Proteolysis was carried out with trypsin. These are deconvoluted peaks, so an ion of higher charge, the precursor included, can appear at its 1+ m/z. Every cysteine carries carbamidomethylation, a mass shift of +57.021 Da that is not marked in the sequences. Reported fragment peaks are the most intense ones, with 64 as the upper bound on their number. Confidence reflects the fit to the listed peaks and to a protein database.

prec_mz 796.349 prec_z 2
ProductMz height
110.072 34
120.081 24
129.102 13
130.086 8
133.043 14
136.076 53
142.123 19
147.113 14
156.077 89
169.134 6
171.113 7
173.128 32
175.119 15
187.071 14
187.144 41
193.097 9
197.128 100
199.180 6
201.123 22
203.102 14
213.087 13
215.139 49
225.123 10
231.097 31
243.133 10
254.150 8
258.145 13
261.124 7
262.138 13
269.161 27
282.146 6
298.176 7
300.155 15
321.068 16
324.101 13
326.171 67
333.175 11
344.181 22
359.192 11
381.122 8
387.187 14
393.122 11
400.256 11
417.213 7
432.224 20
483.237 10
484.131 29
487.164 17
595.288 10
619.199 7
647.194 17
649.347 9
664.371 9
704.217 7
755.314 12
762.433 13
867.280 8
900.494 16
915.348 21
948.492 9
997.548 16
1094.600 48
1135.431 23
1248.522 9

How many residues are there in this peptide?
It has 12 residues.

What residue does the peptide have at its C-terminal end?
Histidine, i.e. H.

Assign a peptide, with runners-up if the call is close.
ITELGYCCYYIH, probability 99%

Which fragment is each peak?
156.08 (y1), 269.16 (y2), 432.22 (y3), 595.29 (y4), 755.31 (y5), 915.35 (y6), 1135.43 (y8), 1248.52 (y9), 215.14 (b2), 344.18 (b3), 197.13 (b2-H2O), 326.17 (b3-H2O), 187.14 (a2), 171.11 (internal-LG), 203.10 (internal-TE-CO), 213.09 (internal-TE-H2O), 225.12 (internal-EL-H2O), 231.10 (internal-TE), 243.13 (internal-EL), 282.15 (internal-ELG-H2O), 300.16 (internal-ELG), 321.07 (internal-CC), 324.10 (internal-YC), 381.12 (internal-GYC), 484.13 (internal-YCC), 487.16 (internal-CYY), 647.19 (internal-YCCY), 110.07 (immonium H), 133.04 (immonium C(cam)), 136.08 (immonium Y)

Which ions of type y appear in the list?
y1, y2, y3, y4, y5, y6, y8 and y9.

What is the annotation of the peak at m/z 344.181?
m/z 344.181 is due to b3, that is, the first 3 residues (ITE), charge 1+.